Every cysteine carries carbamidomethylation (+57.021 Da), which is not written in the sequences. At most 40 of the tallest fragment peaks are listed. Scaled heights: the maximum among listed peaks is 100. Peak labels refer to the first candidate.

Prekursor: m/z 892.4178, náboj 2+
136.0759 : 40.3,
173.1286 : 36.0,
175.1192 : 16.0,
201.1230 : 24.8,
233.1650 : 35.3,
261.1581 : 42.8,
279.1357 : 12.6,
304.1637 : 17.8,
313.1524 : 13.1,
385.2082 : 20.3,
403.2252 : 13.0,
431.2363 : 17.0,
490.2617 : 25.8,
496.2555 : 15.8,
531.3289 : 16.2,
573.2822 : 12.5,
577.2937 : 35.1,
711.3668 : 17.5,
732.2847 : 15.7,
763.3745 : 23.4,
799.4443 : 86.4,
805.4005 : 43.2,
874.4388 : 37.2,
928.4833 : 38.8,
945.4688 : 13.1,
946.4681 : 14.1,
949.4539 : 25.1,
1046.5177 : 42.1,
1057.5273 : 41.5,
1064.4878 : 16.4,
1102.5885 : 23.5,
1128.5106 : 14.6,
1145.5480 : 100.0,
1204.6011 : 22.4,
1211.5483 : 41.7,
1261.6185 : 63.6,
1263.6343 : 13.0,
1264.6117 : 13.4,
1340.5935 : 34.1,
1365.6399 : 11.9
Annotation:
  763.3745 y7
  949.4539 y8 +W
  1064.4878 y9 +D
  1211.5483 y10 +F
  1340.5935 y11 +E
  573.2822 b6
  201.1230 y2-NH3
Candidate: IGSSVEFDWCAVNTAK, probable, 90%
Formula: C78H118N20O26S
Calculated mass: 1782.8247 Da
Precursor mass error: -2.0 ppm
Intensity explained: 16%
Bond coverage: 5 of 15
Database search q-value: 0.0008
Protein: Carbamoyl phosphate synthase arginine-specific large chain (CPA2, P03965)
Precursor neutral mass: 1782.821 Da
Order not fixed by the main ion series: I1-V5, C10-K16

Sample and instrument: The analysed material came from Saccharomyces cerevisiae. The sample: treatment: anti-FLAG pull-down (bait Xrn1-FLAG); extract: SDS-PAGE in-gel tryptic digest. The protease used was trypsin. The fragmentation method was HCD, and the measurements were made on Q Exactive.